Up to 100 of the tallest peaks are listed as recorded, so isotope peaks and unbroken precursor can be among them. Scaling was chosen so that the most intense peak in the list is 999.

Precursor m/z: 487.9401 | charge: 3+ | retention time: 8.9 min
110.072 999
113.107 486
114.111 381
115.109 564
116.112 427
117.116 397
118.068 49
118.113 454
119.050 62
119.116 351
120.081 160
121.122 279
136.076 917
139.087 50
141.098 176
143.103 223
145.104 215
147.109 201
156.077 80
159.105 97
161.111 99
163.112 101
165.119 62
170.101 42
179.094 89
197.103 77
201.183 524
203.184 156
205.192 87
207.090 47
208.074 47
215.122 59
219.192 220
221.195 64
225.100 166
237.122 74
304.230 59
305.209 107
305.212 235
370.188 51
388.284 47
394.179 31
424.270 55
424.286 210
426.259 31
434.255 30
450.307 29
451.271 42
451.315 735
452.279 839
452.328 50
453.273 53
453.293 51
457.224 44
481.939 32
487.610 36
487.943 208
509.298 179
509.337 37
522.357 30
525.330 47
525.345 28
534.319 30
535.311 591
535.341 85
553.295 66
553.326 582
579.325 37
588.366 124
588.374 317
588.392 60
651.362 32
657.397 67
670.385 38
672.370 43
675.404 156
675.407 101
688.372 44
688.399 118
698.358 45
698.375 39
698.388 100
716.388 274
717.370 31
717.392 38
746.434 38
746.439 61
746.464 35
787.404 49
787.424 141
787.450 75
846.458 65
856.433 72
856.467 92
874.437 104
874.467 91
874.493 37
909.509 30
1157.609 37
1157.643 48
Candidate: (itraq8)-FTYASHK(itraq8)
ID confidence: confident, 99%
Lower-ranked matches: n/a
Modifications: an iTRAQ 8-plex tag on the N-terminus and an iTRAQ 8-plex tag on K7 | Molecular formula: C54[13C]14H104N16[15N]2O17 | Error: -17.3 ppm | Matched intensity: 63% | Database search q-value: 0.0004 | Order not shown by the fragments: none
Ions assigned:
110.07,imm(H)
136.08,imm(Y)
452.28,b1
451.32,y1
535.31,b2-H2O
553.33,b2
115.11,reporter ion
113.11,reporter ion
118.11,reporter ion
116.11,reporter ion
117.12,reporter ion
114.11,reporter ion
119.12,reporter ion
588.37,y2
121.12,reporter ion
716.39,b3
305.21,cleaved tag
424.29,a1
487.94,parent³⁺
787.42,b4
688.40,a3
675.41,y3
657.40,y3-H2O
746.44,y4
525.33,a2
698.38,b3-H2O
717.39,b3 isotope
481.94,parent-H2O³⁺
909.51,y5

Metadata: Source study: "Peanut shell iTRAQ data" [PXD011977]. Species: Arachis hypogaea. Sample conditions: run type: fraction series; material: shell; extract: high-pH reversed-phase peptide fraction; itraq channels: mixed treatment conditions. The enzyme used for digestion was trypsin. Instrument for these spectra: TripleTOF 5600.